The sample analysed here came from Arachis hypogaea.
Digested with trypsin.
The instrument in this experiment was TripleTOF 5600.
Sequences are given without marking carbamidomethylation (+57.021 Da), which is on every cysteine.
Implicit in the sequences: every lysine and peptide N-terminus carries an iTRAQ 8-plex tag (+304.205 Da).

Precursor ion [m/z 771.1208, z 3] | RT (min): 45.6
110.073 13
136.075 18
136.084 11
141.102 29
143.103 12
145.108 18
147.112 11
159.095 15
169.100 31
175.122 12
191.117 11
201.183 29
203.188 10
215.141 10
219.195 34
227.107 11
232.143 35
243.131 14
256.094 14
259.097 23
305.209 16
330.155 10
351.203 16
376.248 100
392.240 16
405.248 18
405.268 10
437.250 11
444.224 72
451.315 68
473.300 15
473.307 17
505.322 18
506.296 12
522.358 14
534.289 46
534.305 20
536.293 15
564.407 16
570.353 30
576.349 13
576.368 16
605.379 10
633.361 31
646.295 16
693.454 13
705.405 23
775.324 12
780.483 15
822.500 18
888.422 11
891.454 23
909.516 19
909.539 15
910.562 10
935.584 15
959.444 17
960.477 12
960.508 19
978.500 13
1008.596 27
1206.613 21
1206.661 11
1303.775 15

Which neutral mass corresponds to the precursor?
Neutral mass: 2310.341 Da; formula: (m/z − 1.00728) × 3.

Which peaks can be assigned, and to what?
y1 +K = 451.315; y2 +L = 564.407; y3 +E = 693.454; y4 +E = 822.500; y5 +L = 935.584; y9 = 1303.775; b1 +A = 376.248; b2 +P = 473.300; b3 +P = 570.353; b5 +PI = 780.483; b6 +E = 909.539; b7 +V = 1008.596; int(PPPI) = 405.248; int(PPPIE) = 534.289; int(PPPIEV) = 633.361; tag ion = 305.209

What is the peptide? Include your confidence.
APPPIEVPALSLEELK
P(correct): 99%
Alternative assignments: nothing close
Probable second peptide in the scan: SLAEGESVEFAIESDPDGR (3+), giving b3 = 576.368; b4 = 705.405; y7 = 775.324; y9 = 959.444; b7 = 978.500; b9 = 1206.613